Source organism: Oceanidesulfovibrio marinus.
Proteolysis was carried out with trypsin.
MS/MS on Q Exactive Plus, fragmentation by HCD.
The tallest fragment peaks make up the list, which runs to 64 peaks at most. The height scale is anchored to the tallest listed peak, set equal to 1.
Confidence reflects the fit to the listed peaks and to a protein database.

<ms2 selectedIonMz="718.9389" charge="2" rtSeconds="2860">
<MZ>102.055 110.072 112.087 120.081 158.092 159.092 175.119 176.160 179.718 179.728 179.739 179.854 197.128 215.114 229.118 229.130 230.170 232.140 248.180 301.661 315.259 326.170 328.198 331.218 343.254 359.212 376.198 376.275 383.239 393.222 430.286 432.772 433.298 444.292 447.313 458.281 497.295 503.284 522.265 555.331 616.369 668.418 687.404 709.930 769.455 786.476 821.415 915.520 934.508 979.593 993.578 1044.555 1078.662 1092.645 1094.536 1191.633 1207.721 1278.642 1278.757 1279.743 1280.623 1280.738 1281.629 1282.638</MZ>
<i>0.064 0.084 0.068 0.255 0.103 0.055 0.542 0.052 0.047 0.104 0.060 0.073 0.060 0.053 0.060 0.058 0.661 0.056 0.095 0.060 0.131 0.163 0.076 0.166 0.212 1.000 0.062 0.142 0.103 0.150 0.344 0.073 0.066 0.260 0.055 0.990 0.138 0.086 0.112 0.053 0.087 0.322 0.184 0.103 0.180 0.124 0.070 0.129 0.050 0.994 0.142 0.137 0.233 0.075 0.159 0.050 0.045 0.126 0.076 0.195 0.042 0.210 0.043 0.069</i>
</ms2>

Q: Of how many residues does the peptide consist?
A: Peptide length = 11 residues.

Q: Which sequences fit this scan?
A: (tmt)-EVPLPVEVIGR
Posterior probability: 0.99

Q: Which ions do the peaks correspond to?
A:
102.055 → imm E
112.087 → imm R-NH3
158.092 → y1-NH3
175.119 → y1
197.128 → int(VP)
215.114 → y2-NH3
229.118 → int(VE)
230.170 → whole tag
232.140 → y2
326.170 → int(PVE)
328.198 → y3-NH3
331.218 → a1
359.212 → b1
430.286 → a2
432.772 → y8-H2O++
444.292 → y4
458.281 → b2
555.331 → b3
668.418 → b4
709.930 → parent-H2O++
769.455 → y7
979.593 → y9
993.578 → b7
1078.662 → y10
1092.645 → b8
Looks chimeric with: (tmt)-LC(cam)LAVEEFAR, charge 2, m/z 718.89; its peaks: y3 393.222, b2 503.284, y4 522.265, b3 616.369, b4 687.404, b5 786.476, y7 821.415, b6 915.520, b7 1044.555, b8 1191.633